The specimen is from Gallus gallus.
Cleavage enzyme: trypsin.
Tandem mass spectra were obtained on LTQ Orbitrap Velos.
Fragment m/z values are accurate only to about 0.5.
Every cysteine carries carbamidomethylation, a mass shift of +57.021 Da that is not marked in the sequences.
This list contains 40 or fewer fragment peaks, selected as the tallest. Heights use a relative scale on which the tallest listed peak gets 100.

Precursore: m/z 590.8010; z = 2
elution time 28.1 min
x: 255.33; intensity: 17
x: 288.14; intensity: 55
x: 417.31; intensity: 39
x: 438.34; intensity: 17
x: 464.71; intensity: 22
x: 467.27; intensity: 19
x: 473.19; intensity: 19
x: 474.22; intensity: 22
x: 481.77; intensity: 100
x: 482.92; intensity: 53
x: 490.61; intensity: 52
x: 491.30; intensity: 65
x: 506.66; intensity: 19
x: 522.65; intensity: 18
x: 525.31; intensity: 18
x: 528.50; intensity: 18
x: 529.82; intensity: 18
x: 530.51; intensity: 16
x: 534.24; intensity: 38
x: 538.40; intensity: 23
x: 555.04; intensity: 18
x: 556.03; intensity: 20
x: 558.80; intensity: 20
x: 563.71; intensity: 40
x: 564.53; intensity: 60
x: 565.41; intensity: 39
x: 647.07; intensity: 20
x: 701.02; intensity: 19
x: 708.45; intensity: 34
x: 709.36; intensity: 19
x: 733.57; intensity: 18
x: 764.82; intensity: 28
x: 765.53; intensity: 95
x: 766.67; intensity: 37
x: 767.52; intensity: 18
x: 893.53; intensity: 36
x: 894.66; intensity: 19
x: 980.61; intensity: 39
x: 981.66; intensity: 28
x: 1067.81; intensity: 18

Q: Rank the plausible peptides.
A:
  ISSQGQYELR (almost certain)

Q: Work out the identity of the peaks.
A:
m/z 288.14: b3 or y2
m/z 417.31: y3
m/z 473.19: b5
m/z 534.24: y9++
m/z 708.45: y5
m/z 709.36: y5 M+1
m/z 765.53: y6
m/z 766.67: y6 M+1
m/z 893.53: y7
m/z 894.66: y7 M+1
m/z 980.61: y8
m/z 981.66: y8 M+1
m/z 1067.81: y9

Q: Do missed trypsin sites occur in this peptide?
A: There are none.

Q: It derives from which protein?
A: Tenascin (TNC, P10039), residues 1671 to 1680 (other genes whose proteins hold it: 3).

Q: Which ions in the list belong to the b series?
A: b5.